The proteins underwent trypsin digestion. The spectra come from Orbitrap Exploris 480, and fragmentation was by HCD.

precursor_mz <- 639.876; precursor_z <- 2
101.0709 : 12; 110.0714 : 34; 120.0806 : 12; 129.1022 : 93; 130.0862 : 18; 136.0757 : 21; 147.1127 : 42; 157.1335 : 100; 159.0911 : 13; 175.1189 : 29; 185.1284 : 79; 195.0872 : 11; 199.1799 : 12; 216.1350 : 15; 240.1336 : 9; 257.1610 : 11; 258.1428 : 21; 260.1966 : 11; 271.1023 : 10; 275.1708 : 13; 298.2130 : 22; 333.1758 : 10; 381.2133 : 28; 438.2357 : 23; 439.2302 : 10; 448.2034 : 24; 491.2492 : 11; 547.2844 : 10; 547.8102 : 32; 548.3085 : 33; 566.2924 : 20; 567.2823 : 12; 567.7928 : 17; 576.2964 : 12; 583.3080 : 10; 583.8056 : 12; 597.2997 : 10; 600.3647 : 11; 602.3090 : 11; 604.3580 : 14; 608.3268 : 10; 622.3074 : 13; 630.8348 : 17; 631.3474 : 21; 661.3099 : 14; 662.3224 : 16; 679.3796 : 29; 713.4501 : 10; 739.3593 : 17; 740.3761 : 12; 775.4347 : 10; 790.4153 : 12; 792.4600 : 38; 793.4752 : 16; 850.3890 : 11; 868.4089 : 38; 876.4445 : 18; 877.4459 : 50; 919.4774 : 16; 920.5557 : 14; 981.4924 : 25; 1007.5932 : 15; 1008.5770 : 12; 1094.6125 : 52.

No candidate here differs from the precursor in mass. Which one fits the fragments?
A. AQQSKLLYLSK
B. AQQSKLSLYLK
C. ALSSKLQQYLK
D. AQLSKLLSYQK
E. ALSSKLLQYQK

Answer: E

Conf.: 0.99
Identified fragments: a2+ 157.1335, y1-H2O+ 129.1022, b2+ 185.1284, y9+ 1094.6125, y1+ 147.1127, y6+ 792.4600, y9++ 13C 548.3085, y9++ 547.8102, y5+ 679.3796, y3+ 438.2357, immonium Y 136.0757, y2-NH3+ 258.1428, y4+ 566.2924, y1-NH3+ 130.0862, internal SK 216.1350, y8+ 1007.5932, y7+ 920.5557, y10++ 604.3580, y2+ 275.1708, immonium Q 101.0709, y2-H2O+ 257.1610, b6+ 600.3647, y6-NH3+ 775.4347, b7+ 713.4501
Apparently also in the isolation window: IALIEYKDGEK, charge 2, m/z 639.85; its peaks: b3+ 298.2130, y3+ 333.1758, y4+ 448.2034, y5+ 576.2964, y6+ 739.3593, y7+ 868.4089, y8+ 981.4924